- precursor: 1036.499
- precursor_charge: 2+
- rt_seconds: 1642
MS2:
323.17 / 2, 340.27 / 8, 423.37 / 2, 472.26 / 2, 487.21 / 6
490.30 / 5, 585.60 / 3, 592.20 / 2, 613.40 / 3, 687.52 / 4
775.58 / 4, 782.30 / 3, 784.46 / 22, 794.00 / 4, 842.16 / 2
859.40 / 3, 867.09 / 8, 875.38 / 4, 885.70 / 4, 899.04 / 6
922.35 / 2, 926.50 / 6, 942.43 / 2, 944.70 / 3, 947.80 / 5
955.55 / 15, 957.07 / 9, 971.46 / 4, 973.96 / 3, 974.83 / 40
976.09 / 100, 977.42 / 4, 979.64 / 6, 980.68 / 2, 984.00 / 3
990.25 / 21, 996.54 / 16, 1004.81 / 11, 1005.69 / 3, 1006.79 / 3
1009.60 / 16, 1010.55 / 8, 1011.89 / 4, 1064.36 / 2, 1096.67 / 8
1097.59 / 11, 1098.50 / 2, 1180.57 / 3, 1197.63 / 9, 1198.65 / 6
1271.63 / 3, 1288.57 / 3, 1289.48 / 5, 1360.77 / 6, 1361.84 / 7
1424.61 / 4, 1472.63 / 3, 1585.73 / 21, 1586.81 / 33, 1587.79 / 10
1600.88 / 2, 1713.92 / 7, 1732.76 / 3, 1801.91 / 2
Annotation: 472.26 y4, 687.52 y7 +GSA, 784.46 y8 +P, 1009.60 y10 +PQ, 1096.67 y11 +S, 1197.63 y12 +T, 1360.77 y13 +Y, 1585.73 y15 +PQ, 1732.76 y16 +M(ox), 867.09 y16(2+), 979.64 y18(2+) +PQ, 340.27 b3 +NPQ, 487.21 b4 +M(ox), 875.38 b7 +PQY, 976.09 b8 +T, 1288.57 b11 +SPQ, 1600.88 b15, 1713.92 b16 +L, 613.40 y6-NH3, 1180.57 y12-NH3, 323.17 b3-NH3, 1271.63 b11-NH3, 1424.61 b13-H2O, 1010.55 y10 M+1, 1198.65 y12 M+1, 1361.84 y13 M+1
Proposed sequence: NPQM(ox)PQYTSPQPGSALSPR
Match probability: 99%
Modified residues: oxidation on M4; Elemental formula: C88H138N26O30S; Calculated monoisotopic mass: 2070.9793 Da; Share of listed intensity explained: 51%; Bonds covered: 11 of 18; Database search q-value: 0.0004; Protein: AT-rich interactive domain-containing protein 1A (Arid1a, A2BH40); Location: 757-775; Precursor neutral mass: 2070.983 Da; Order taken from the database: P2-Q3, P5-Q6, P10-Q11, G13-A15, S17-R19

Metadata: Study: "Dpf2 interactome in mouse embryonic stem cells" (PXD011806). Sample from Mus musculus. Sample details: strain: E14; material: embryonic stem cells; extract: formaldehyde cross-linked FLAG affinity purification eluate, all gel bands. Proteins were cut into peptides with trypsin. Precursors were fragmented using CID; instrument: LTQ Orbitrap Velos. Fragment tolerance: 0.5 m/z.